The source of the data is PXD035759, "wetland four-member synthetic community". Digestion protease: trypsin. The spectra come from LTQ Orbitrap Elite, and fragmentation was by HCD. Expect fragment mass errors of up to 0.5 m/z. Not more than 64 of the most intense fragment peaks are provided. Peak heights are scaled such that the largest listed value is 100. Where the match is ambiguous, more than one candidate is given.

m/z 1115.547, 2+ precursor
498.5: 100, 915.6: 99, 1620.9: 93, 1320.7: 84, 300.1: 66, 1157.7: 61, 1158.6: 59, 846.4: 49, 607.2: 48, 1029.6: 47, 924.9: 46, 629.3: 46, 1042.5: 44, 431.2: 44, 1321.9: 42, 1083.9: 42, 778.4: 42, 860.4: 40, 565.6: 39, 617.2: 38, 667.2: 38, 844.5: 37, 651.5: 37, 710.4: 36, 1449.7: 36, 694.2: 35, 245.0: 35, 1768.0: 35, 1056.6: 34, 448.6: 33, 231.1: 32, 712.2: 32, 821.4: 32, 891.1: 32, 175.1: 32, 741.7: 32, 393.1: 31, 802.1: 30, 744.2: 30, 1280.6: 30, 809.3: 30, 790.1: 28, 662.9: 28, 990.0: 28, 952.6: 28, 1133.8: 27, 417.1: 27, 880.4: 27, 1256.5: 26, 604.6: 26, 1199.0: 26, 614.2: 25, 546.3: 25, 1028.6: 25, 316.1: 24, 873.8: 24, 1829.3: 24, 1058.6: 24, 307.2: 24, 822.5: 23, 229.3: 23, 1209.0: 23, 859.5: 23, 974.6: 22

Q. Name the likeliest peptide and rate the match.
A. SLVYM(ox)GNEYELATNMPLLR
Estimated confidence: 0.99

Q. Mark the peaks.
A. y1 at 175.1, y4 at 498.5, y5 at 629.3, y7 at 844.5, y8 at 915.6, y9 at 1028.6, y10 at 1157.7, y11 at 1320.7, y12 at 1449.7, y14 at 1620.9, y15 at 1768.0, b3 at 300.1, b6 at 667.2, y11 isotope at 1321.9

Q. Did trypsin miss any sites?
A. It has none.

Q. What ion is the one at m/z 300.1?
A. The ion at m/z 300.1 is b3, corresponding to the first 3 residues (SLV), charge 1+.

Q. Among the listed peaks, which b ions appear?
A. b3 and b6.